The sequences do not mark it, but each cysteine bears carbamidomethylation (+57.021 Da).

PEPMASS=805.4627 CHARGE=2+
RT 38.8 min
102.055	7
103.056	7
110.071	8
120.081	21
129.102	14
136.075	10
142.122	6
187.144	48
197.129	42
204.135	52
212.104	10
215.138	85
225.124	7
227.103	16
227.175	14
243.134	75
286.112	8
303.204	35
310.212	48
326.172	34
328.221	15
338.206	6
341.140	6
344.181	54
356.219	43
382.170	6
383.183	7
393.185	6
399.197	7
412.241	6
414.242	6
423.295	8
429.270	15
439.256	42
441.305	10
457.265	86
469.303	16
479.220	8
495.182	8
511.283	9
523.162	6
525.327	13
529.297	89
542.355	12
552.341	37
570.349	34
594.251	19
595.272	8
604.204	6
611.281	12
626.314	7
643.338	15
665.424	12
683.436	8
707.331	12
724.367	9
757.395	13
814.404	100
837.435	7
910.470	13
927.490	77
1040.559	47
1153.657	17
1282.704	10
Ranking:
1. ITLELLIGNNPEVGK, 0.99
Chemical formula: C72H124N18O23 | Theoretical neutral mass: 1608.9087 Da | Mass error: +1.4 ppm | Matched intensity: 85% | Order not fixed by the main ion series: I1-T2, G8-N9, P11-E12, G14-K15
Labelled peaks:
102.055	7 <E immonium>
103.056	7 <unassigned>
110.071	8 <unassigned>
120.081	21 <unassigned>
129.102	14 <y1-H2O>
136.075	10 <unassigned>
142.122	6 <unassigned>
187.144	48 <a2>
197.129	42 <b2-H2O>
204.135	52 <y2>
212.104	10 <int. NP>
215.138	85 <b2>
225.124	7 <int. LE-H2O>
227.103	16 <int. PE>
227.175	14 <int. LL>
243.134	75 <int. LE>
286.112	8 <int. GNN>
303.204	35 <y3>
310.212	48 <b3-H2O>
326.172	34 <int. PEV>
328.221	15 <b3>
338.206	6 <int. LEL-H2O>
341.140	6 <unassigned>
344.181	54 <int. TLE>
356.219	43 <int. LEL>
382.170	6 <unassigned>
383.183	7 <unassigned>
393.185	6 <unassigned>
399.197	7 <y8-NH3^2+>
412.241	6 <unassigned>
414.242	6 <unassigned>
423.295	8 <unassigned>
429.270	15 <a4>
439.256	42 <b4-H2O>
441.305	10 <unassigned>
457.265	86 <b4>
469.303	16 <int. LELL>
479.220	8 <unassigned>
495.182	8 <unassigned>
511.283	9 <y5-H2O>
523.162	6 <unassigned>
525.327	13 <unassigned>
529.297	89 <y5>
542.355	12 <a5>
552.341	37 <b5-H2O>
570.349	34 <b5>
594.251	19 <unassigned>
595.272	8 <unassigned>
604.204	6 <unassigned>
611.281	12 <unassigned>
626.314	7 <y6-NH3>
643.338	15 <y6>
665.424	12 <b6-H2O>
683.436	8 <b6>
707.331	12 <unassigned>
724.367	9 <unassigned>
757.395	13 <unassigned>
814.404	100 <y8>
837.435	7 <unassigned>
910.470	13 <y9-NH3>
927.490	77 <y9>
1040.559	47 <y10>
1153.657	17 <y11>
1282.704	10 <y12>

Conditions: For digestion, trypsin was used. Fragmentation by HCD; spectra measured on Orbitrap Exploris 240.